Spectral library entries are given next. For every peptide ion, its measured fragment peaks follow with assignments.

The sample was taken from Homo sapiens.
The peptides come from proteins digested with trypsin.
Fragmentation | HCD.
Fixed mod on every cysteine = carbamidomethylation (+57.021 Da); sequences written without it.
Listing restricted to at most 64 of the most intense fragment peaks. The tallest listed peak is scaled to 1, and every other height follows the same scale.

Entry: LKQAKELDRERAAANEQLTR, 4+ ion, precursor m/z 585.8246
x:101.071 | intensity:0.02 | id:immonium Q
x:102.055 | intensity:0.03 | id:immonium E
x:110.072 | intensity:0.04
x:120.081 | intensity:0.02
x:129.066 | intensity:0.02
x:129.102 | intensity:1.00
x:136.076 | intensity:0.04
x:147.076 | intensity:0.02
x:147.113 | intensity:0.02
x:169.133 | intensity:0.04
x:173.129 | intensity:0.02
x:175.072 | intensity:0.02
x:175.119 | intensity:0.08 | id:y1
x:197.129 | intensity:0.02
x:197.165 | intensity:0.03
x:225.160 | intensity:0.03 | id:b2-NH3
x:242.186 | intensity:0.12 | id:b2
x:285.156 | intensity:0.02
x:370.245 | intensity:0.05 | id:b3
x:389.251 | intensity:0.03 | id:y3
x:424.249 | intensity:0.03
x:472.256 | intensity:0.06 | id:y12 3+
x:517.309 | intensity:0.02 | id:y4
x:521.027 | intensity:0.03
x:521.276 | intensity:0.05
x:521.523 | intensity:0.04
x:548.292 | intensity:0.04 | id:y14 3+
x:548.627 | intensity:0.04 | id:y14 3+ 13C
x:553.299 | intensity:0.05
x:553.547 | intensity:0.07
x:557.553 | intensity:0.23 | id:y19 4+
x:557.804 | intensity:0.22 | id:y19 4+ 13C
x:559.802 | intensity:0.02
x:561.770 | intensity:0.03
x:562.020 | intensity:0.04
x:565.302 | intensity:0.03 | id:y10 2+
x:572.809 | intensity:0.02
x:574.816 | intensity:0.02
x:577.810 | intensity:0.01
x:578.544 | intensity:0.02
x:578.945 | intensity:0.02
x:581.325 | intensity:0.03 | id:precursor-H2O 4+
x:581.569 | intensity:0.10 | id:precursor-NH3 4+
x:581.820 | intensity:0.11 | id:precursor-NH3 4+ 13C
x:591.640 | intensity:0.02
x:600.336 | intensity:0.02
x:608.663 | intensity:0.02 | id:b16 3+
x:634.005 | intensity:0.05 | id:y16 3+
x:642.352 | intensity:0.02
x:651.345 | intensity:0.03 | id:b17 3+
x:657.685 | intensity:0.28 | id:y17 3+
x:688.695 | intensity:0.04
x:689.360 | intensity:0.04
x:694.368 | intensity:0.09
x:694.698 | intensity:0.24
x:700.370 | intensity:1.00 | id:y18 3+
x:707.879 | intensity:0.02 | id:y12 2+
x:708.383 | intensity:0.03 | id:y12 2+ 13C
x:737.724 | intensity:0.02
x:743.068 | intensity:0.18 | id:y19 3+
x:746.725 | intensity:0.02
x:747.874 | intensity:0.01
x:780.378 | intensity:0.01
x:855.930 | intensity:0.01
Confidence in the match: 0.99

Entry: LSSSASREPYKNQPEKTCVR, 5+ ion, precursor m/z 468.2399
x:101.072 | intensity:0.07 | id:immonium Q
x:102.056 | intensity:0.20 | id:immonium E
x:110.072 | intensity:0.30
x:120.081 | intensity:0.07
x:129.066 | intensity:0.18
x:129.103 | intensity:1.00
x:131.082 | intensity:0.15
x:136.076 | intensity:0.31 | id:immonium Y
x:141.102 | intensity:0.06
x:147.077 | intensity:0.36
x:147.113 | intensity:0.07
x:155.118 | intensity:0.06
x:157.061 | intensity:0.08
x:159.077 | intensity:0.09
x:173.129 | intensity:0.24 | id:a2
x:175.072 | intensity:0.24
x:175.119 | intensity:0.20 | id:y1
x:201.124 | intensity:0.12 | id:b2
x:204.135 | intensity:0.06
x:272.172 | intensity:0.15
x:434.219 | intensity:0.06 | id:y3
x:436.255 | intensity:0.11
x:436.455 | intensity:0.13
x:436.656 | intensity:0.13
x:445.233 | intensity:0.15 | id:y7 2+
x:454.242 | intensity:0.14
x:458.275 | intensity:0.07
x:464.262 | intensity:0.05
x:465.020 | intensity:0.06
x:507.263 | intensity:0.11 | id:y12 3+
x:508.760 | intensity:0.07
x:509.008 | intensity:0.07
x:509.776 | intensity:0.05
x:513.260 | intensity:0.09
x:513.510 | intensity:0.11
x:514.441 | intensity:0.06
x:517.723 | intensity:0.07
x:530.514 | intensity:0.06
x:530.766 | intensity:0.06
x:535.018 | intensity:0.32
x:535.268 | intensity:0.50 | id:y4
x:541.314 | intensity:0.06
x:545.068 | intensity:0.05
x:545.320 | intensity:0.08
x:547.770 | intensity:0.11
x:548.021 | intensity:0.10
x:548.269 | intensity:0.15
x:552.272 | intensity:0.06
x:552.523 | intensity:0.09
x:556.776 | intensity:0.17
x:557.026 | intensity:0.21
x:557.275 | intensity:0.18 | id:y9-H2O 2+
x:566.282 | intensity:0.06 | id:y9 2+
x:599.250 | intensity:0.06
x:602.222 | intensity:0.07
x:630.330 | intensity:0.06 | id:y10 2+
x:631.322 | intensity:0.15 | id:y15 3+
x:649.326 | intensity:0.05
x:655.000 | intensity:0.29 | id:y16 3+
x:663.362 | intensity:0.08 | id:y5
x:678.339 | intensity:0.12
x:684.010 | intensity:0.53 | id:y17 3+
x:713.021 | intensity:0.14 | id:y18 3+
x:889.457 | intensity:0.15 | id:y7
Confidence in the match: 0.99

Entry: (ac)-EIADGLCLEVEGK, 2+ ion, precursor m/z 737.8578
x:102.055 | intensity:0.32 | id:immonium E
x:104.053 | intensity:0.14
x:109.230 | intensity:0.08
x:110.071 | intensity:0.14
x:120.081 | intensity:1.00
x:125.949 | intensity:0.08
x:129.102 | intensity:0.48 | id:y1-H2O
x:130.086 | intensity:0.30 | id:y1-NH3
x:136.075 | intensity:0.19
x:147.059 | intensity:0.09
x:147.112 | intensity:0.17 | id:y1
x:158.092 | intensity:0.09
x:166.086 | intensity:0.29
x:169.096 | intensity:0.10
x:171.113 | intensity:0.10
x:173.128 | intensity:0.19
x:175.119 | intensity:0.45
x:197.129 | intensity:0.11
x:199.107 | intensity:0.17
x:201.123 | intensity:0.14
x:204.134 | intensity:0.33 | id:y2
x:210.024 | intensity:0.13
x:215.138 | intensity:0.11
x:217.081 | intensity:0.12
x:229.117 | intensity:0.28
x:241.153 | intensity:0.13
x:244.091 | intensity:0.29 | id:internal ADG
x:245.076 | intensity:0.15
x:256.128 | intensity:0.42
x:258.143 | intensity:0.10
x:285.144 | intensity:0.54 | id:b2
x:300.151 | intensity:0.18
x:304.097 | intensity:0.09
x:307.077 | intensity:0.08
x:315.164 | intensity:0.10 | id:y3-H2O
x:327.118 | intensity:0.09
x:328.185 | intensity:0.10 | id:a3
x:333.178 | intensity:0.28 | id:y3
x:356.180 | intensity:0.09 | id:b3
x:357.177 | intensity:0.11 | id:internal IADG
x:393.216 | intensity:0.09
x:403.163 | intensity:0.18 | id:internal CLE
x:432.245 | intensity:0.11 | id:y4
x:527.058 | intensity:0.09
x:528.235 | intensity:0.10 | id:b5
x:561.283 | intensity:0.12 | id:y5
x:598.332 | intensity:0.09
x:674.369 | intensity:0.11 | id:y6
x:772.406 | intensity:0.10
x:783.274 | intensity:0.10
x:856.827 | intensity:0.09
x:875.444 | intensity:0.11
x:1004.494 | intensity:0.12 | id:y9
x:1119.513 | intensity:0.11 | id:y10
x:1120.536 | intensity:0.09
Confidence in the match: 0.99